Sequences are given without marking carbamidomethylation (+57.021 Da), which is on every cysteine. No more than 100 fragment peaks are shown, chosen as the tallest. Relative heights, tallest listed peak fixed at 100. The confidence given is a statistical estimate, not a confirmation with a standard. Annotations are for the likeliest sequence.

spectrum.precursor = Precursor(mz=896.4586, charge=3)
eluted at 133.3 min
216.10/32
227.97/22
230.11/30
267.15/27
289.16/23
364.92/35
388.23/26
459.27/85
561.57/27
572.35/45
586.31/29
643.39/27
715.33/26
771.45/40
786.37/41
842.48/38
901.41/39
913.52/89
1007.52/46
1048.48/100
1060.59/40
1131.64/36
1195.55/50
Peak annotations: 289.16 [y2+] | 388.23 [y3+] | 459.27 [y4+] | 572.35 [y5+] | 643.39 [y6+] | 771.45 [y7+] | 842.48 [y8+] | 913.52 [y9+] | 1060.59 [y10+] | 1131.64 [y11+] | 786.37 [b8+] | 901.41 [b9+]
Putative peptide: AGWSVGDLDLVEANEAFAAQAIAVNR
Match confidence: 60%
Close rivals: AGWSVGDLNLVEANEAFAAQAIAVNR picked at isotope +1 [30%]
Observed mass: 2686.354 Da

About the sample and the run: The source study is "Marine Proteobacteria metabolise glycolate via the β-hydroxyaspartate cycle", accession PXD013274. The origin of the sample is Paracoccus denitrificans PD1222. The sample: strain: PD1222; material: cells; time: mid-exponential phase; extract: SDS lysate, tryptic peptides (SP3). Proteolysis was carried out with trypsin. Instrument = Q Exactive.